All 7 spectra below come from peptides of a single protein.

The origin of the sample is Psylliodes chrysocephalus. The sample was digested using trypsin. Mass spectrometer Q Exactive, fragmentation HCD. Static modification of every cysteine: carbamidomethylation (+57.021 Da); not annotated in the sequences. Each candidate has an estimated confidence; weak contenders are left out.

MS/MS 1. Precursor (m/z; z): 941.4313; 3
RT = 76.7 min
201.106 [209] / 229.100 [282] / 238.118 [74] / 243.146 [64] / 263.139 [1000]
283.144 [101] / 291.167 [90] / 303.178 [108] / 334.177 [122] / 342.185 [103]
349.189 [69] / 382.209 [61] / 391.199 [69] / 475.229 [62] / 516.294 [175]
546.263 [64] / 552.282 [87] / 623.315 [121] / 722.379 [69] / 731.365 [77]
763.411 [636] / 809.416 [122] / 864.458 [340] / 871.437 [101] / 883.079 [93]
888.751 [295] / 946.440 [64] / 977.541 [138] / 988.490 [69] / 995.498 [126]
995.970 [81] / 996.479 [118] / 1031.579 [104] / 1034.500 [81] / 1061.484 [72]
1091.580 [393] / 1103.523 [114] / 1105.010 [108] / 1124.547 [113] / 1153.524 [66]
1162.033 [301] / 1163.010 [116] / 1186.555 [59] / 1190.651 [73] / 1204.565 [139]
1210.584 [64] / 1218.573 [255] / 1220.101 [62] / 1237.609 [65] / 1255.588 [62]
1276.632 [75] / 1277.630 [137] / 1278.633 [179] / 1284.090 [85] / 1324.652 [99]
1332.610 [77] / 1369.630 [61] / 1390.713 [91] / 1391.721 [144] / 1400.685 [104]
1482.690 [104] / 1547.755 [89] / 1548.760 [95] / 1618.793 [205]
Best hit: GTPMINSMVEWDHSIEWSVANFSGK - high, 99%
Ions assigned: 238.118 (b3-H2O); 291.167 (y3); 342.185 (internal PMI); 552.282 (y5); 623.315 (y6); 722.379 (y7); 731.365 (y13^2); 809.416 (y8); 888.751 (y23^3); 946.440 (y16^2); 995.498 (y9); 995.970 (y17^2); 996.479 (y17^2+i); 1061.484 (y18^2); 1105.010 (y19^2); 1124.547 (y10); 1153.524 (y20-NH3^2); 1162.033 (y20^2); 1218.573 (y21^2); 1237.609 (y11); 1284.090 (y22^2); 1324.652 (y12); 1332.610 (y23^2)

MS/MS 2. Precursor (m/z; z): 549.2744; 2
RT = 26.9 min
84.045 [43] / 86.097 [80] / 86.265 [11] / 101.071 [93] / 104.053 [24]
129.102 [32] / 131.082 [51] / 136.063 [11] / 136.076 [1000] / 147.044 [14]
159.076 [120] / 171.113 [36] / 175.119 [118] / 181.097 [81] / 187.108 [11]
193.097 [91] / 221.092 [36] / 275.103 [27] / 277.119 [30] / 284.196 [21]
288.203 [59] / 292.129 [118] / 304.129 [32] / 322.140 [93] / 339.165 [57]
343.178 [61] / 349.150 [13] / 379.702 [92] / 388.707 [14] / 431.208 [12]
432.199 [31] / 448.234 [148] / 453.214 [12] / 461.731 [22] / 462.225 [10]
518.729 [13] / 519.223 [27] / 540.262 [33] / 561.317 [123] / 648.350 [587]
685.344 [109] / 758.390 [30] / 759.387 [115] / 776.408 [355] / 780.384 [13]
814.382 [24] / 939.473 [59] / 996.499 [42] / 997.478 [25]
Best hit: TGYQSLCIR - high, 99%
Ions assigned: 84.045 (imm Q-NH3); 86.097 (imm L/I); 101.071 (imm Q); 131.082 (a2); 136.076 (imm Y); 159.076 (b2); 175.119 (y1); 193.097 (internal GY-CO); 221.092 (internal GY); 288.203 (y2); 292.129 (internal YQ); 304.129 (b3-H2O); 322.140 (b3); 349.150 (internal GYQ); 379.702 (y6-H2O^2); 388.707 (y6^2); 431.208 (y3-NH3); 448.234 (y3); 461.731 (y7-NH3^2); 519.223 (b5-H2O); 561.317 (y4); 648.350 (y5); 759.387 (y6-NH3); 776.408 (y6); 939.473 (y7); 996.499 (y8)
Another precursor seems to contribute: VAIEPGVPCR, 2+, precursor 549.29. Ions: 171.113 (b2); 284.196 (b3); 432.199 (y3); 685.344 (y6); 814.382 (y7)

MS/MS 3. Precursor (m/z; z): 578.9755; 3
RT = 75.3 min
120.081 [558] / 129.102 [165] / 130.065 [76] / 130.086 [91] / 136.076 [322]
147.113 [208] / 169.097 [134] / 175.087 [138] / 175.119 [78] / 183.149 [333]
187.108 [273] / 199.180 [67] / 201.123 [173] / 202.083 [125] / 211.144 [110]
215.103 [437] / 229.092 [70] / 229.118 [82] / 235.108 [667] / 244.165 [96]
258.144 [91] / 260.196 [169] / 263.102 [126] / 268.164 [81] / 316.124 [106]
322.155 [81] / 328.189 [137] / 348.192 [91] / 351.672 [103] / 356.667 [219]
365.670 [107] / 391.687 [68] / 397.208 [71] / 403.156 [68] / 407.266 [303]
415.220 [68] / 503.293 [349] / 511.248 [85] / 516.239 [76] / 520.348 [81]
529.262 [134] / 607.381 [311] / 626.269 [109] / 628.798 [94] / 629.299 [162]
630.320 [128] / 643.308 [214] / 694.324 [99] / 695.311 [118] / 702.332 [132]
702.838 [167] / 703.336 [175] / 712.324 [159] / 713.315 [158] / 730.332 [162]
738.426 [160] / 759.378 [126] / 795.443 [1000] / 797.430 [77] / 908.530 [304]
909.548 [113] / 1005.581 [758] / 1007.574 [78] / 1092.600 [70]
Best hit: VDLSNNSPLGMSIFLK - high, 99%
Ions assigned: 120.081 (imm F); 129.102 (y1-H2O); 130.086 (y1-NH3); 147.113 (y1); 183.149 (internal PL-CO); 187.108 (a2); 201.123 (internal LS); 202.083 (internal SN); 211.144 (internal PL); 215.103 (b2); 229.092 (internal NN); 229.118 (internal DL); 260.196 (y2); 268.164 (internal PLG); 316.124 (internal SNN); 328.189 (b3); 348.192 (internal SIF); 397.208 (b4-H2O); 403.156 (internal SNNS); 407.266 (y3); 415.220 (b4); 503.293 (y9^2); 511.248 (b5-H2O); 520.348 (y4); 529.262 (b5); 607.381 (y5); 626.269 (b6-NH3); 643.308 (b6); 712.324 (b7-H2O); 713.315 (b7-NH3); 730.332 (b7); 738.426 (y6); 795.443 (y7); 908.530 (y8); 1005.581 (y9); 1092.600 (y10)

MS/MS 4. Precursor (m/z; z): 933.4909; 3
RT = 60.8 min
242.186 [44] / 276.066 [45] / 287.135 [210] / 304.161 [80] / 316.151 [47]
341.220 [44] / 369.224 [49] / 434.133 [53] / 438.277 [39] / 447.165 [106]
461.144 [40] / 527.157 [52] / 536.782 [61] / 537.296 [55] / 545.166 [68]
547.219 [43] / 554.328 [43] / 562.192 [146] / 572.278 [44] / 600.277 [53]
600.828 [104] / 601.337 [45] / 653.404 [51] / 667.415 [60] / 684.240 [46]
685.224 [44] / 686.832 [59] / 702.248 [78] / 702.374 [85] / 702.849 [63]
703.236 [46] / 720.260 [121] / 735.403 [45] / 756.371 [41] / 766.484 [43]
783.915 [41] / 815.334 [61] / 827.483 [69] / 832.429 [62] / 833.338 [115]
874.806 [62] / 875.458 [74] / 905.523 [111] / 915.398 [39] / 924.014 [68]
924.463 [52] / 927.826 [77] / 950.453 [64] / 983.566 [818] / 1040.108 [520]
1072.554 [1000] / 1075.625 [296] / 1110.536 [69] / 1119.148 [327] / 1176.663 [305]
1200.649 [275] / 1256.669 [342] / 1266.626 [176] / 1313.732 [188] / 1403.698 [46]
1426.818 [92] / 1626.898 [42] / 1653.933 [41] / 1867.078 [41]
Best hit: TGQCDSAIVGGVNLLLKPTSSLQFHR - high, 99%
Ions assigned: 242.186 (internal LK); 276.066 (internal CD); 287.135 (b3); 341.220 (internal NLL); 434.133 (internal CDSA); 447.165 (b4); 461.144 (internal GQCD); 536.782 (y9^2); 545.166 (b5-NH3); 562.192 (b5); 600.828 (y10^2); 702.248 (b7-H2O); 703.236 (b7-NH3); 720.260 (b7); 815.334 (b8-H2O); 827.483 (y14^2); 905.523 (y16^2); 983.566 (y18^2); 1040.108 (y19^2); 1072.554 (y9); 1075.625 (y20^2); 1119.148 (y21^2); 1176.663 (y22^2); 1200.649 (y10); 1256.669 (y23^2); 1313.732 (y11); 1426.818 (y12); 1653.933 (y14)

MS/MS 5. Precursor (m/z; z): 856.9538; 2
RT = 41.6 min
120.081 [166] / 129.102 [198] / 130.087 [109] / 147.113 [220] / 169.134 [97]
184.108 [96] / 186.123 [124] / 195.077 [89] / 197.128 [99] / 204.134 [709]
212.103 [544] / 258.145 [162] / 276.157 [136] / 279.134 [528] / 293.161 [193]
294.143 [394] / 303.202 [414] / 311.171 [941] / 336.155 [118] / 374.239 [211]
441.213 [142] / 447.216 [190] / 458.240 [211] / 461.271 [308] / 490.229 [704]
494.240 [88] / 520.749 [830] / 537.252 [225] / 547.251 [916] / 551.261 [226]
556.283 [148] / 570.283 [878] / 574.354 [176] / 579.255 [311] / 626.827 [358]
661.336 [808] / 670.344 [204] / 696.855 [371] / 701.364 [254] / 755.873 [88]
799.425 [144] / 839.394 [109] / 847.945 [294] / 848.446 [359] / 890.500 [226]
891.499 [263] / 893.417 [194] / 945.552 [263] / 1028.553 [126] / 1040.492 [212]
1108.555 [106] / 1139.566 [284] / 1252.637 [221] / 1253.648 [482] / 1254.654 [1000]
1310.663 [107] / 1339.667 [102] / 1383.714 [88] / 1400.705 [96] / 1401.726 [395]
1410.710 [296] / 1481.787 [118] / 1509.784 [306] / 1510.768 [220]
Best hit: RGHADNLEFVLSAVGK - high, 99%
Ions assigned: 120.081 (imm F); 129.102 (y1-H2O); 130.087 (y1-NH3); 147.113 (y1); 186.123 (y2-H2O); 204.134 (y2); 258.145 (internal SAV); 303.202 (y3); 374.239 (y4); 447.216 (b8^2); 461.271 (y5); 520.749 (b9^2); 537.252 (b5); 570.283 (b10^2); 574.354 (y6); 626.827 (b11^2); 661.336 (b12-H2O^2); 670.344 (b12^2); 696.855 (b13-H2O^2); 847.945 (parent-H2O^2); 848.446 (parent-NH3^2); 893.417 (b8); 1040.492 (b9); 1139.566 (b10); 1252.637 (b11); 1339.667 (b12); 1410.710 (b13); 1481.787 (y14-H2O); 1509.784 (b14)

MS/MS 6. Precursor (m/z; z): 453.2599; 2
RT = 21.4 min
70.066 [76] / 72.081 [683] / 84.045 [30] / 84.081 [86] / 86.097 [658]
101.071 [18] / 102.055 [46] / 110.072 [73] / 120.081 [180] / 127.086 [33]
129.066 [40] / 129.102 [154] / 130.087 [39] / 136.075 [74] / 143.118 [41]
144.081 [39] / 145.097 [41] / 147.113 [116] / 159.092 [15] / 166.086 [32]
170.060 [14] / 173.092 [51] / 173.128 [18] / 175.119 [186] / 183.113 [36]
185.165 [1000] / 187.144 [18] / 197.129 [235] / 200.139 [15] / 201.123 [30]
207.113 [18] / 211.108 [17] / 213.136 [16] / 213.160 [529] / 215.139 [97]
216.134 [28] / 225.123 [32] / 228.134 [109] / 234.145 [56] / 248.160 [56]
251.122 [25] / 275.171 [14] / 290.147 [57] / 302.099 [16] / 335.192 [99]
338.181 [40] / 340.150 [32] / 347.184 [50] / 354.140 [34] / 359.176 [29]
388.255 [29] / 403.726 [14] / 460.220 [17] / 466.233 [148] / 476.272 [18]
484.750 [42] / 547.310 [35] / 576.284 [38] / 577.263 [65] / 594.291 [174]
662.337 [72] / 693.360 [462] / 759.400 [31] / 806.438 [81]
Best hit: VLVQMTSK - high, 99%
Ions assigned: 72.081 (imm V); 84.045 (imm Q-NH3); 84.081 (imm K-NH3); 86.097 (imm L/I); 101.071 (imm Q); 129.102 (y1-H2O); 130.087 (y1-NH3); 147.113 (y1); 185.165 (a2); 200.139 (internal VQ-CO); 213.160 (b2); 216.134 (y2-H2O); 228.134 (internal VQ); 234.145 (y2); 335.192 (y3); 338.181 (y6-H2O^2); 347.184 (y6^2); 359.176 (internal VQM); 403.726 (y7^2); 460.220 (internal VQMT); 466.233 (y4); 576.284 (y5-H2O); 577.263 (y5-NH3); 594.291 (y5); 693.360 (y6); 759.400 (b7); 806.438 (y7)

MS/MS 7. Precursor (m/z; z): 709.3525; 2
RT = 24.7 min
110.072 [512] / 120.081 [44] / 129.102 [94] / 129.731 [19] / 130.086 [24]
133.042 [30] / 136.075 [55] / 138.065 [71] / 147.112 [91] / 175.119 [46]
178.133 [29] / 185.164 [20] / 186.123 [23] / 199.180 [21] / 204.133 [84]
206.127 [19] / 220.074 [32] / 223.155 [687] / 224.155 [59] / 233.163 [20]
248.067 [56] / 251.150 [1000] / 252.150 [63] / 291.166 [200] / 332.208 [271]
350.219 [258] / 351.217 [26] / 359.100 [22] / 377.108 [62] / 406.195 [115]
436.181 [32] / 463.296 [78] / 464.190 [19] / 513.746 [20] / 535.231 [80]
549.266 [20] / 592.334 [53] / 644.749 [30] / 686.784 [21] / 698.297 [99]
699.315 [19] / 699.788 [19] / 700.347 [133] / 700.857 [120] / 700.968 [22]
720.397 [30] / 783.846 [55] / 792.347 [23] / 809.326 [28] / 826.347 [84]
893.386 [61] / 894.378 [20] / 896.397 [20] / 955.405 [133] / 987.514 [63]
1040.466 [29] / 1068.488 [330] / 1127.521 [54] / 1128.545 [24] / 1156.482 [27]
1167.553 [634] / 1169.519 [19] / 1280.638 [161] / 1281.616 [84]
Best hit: HLVLEQYEDSGK - high, 99%
Ions assigned: 110.072 (imm H); 129.102 (y1-H2O); 130.086 (y1-NH3); 136.075 (imm Y); 147.112 (y1); 186.123 (y2-H2O); 204.133 (y2); 223.155 (a2); 251.150 (b2); 291.166 (y3); 332.208 (b3-H2O); 350.219 (b3); 406.195 (y4); 463.296 (b4); 535.231 (y5); 592.334 (b5); 698.297 (y6); 700.347 (parent-H2O^2); 720.397 (b6); 809.326 (y7-NH3); 826.347 (y7); 955.405 (y8); 1068.488 (y9); 1127.521 (b9); 1167.553 (y10); 1280.638 (y11)

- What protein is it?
  Fatty acid synthase (PSYICH_LOCUS15116, A0A9P0DBQ1).